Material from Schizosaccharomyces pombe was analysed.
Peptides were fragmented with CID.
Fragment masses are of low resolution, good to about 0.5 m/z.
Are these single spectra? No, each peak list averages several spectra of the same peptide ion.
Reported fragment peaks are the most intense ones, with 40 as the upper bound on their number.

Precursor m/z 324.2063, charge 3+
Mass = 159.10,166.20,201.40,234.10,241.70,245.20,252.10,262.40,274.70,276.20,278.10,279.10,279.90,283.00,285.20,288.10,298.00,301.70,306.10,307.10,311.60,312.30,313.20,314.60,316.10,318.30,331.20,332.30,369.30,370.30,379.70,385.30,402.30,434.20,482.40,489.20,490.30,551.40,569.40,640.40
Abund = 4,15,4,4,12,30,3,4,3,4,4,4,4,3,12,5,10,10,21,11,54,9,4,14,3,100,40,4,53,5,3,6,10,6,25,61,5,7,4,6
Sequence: RVIISAPSK
Probability correct: 0.99
Modified residues: none; Monoisotopic mass: 969.5971 Da; Matched intensity: 67%
Fragment assignments: y3++ (166.20), y2+ (234.10), b4++ (241.70), y5++ (245.20), b5++ (285.20), y6++ (301.70), precursor-H2O+++ (318.30), y3+ (331.20), b3+ or b7++ (369.30), y4+ (402.30), b4+ (482.40), y5+ (489.20), y5+ iso1 (490.30), b5-H2O+ (551.40), b5+ (569.40), b6+ (640.40)